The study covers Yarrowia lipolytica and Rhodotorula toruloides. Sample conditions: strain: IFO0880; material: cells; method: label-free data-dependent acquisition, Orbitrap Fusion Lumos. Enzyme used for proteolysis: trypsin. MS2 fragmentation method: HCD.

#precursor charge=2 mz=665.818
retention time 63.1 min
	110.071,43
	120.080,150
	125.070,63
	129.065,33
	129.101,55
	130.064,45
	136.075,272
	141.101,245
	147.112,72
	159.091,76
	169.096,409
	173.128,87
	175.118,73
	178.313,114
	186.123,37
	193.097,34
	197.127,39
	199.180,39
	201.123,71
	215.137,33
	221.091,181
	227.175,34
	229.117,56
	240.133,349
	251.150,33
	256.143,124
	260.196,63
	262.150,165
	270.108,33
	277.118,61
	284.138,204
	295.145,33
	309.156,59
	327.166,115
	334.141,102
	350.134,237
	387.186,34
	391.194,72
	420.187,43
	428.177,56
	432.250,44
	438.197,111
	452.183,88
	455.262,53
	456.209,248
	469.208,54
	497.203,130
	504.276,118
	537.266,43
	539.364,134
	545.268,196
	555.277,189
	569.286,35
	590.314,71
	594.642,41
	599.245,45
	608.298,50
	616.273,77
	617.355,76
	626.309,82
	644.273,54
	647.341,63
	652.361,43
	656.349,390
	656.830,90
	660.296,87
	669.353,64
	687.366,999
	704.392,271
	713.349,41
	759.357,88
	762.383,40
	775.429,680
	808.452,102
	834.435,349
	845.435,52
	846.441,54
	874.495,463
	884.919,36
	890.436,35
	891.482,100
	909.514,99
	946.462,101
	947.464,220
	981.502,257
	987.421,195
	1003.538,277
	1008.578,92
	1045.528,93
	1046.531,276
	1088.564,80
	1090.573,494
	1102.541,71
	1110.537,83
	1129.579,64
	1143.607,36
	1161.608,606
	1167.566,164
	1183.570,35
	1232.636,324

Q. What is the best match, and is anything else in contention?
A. YGEFFPGTGDLK
How sure: 99%
Competing matches: n/a

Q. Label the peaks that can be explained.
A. {"y1": 147.112, "y2": 260.196, "y6": 590.314, "y7": 687.366, "y8": 834.435, "y9": 981.502, "y10": 1110.537, "y11": 1167.566, "b2": 221.091, "b3": 350.134, "b4": 497.203, "b5": 644.273, "y1-H2O": 129.101, "y7-H2O": 669.353, "a2": 193.097, "a4": 469.208, "a5": 616.273, "int. GEF": 334.141, "int. TGDL": 387.186, "int. PGTGD": 428.177, "Imm-F": 120.080, "Imm-Y": 136.075}

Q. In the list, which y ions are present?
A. y1, y2, y6, y7, y8, y9, y10 and y11.

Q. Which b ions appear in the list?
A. b2, b3, b4 and b5.